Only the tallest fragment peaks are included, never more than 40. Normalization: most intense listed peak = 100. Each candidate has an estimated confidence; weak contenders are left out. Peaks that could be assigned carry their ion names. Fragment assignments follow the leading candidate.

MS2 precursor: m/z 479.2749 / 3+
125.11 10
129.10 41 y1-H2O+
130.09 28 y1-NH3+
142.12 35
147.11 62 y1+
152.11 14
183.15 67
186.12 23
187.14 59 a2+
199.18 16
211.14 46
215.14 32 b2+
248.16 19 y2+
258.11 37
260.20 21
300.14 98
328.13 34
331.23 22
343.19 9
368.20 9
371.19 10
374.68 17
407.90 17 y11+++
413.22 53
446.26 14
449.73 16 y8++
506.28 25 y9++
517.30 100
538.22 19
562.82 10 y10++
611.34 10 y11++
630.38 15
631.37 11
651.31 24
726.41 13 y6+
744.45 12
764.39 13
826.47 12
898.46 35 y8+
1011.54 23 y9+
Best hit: LTPLIGDHDLLTK
Confidence: near certain
Calculated mass: 1434.8082 Da | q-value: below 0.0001 | Measured neutral mass: 1434.803 Da

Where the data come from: The proteins had been digested by trypsin. Tandem mass spectra were obtained on Orbitrap Exploris 480 by means of HCD fragmentation.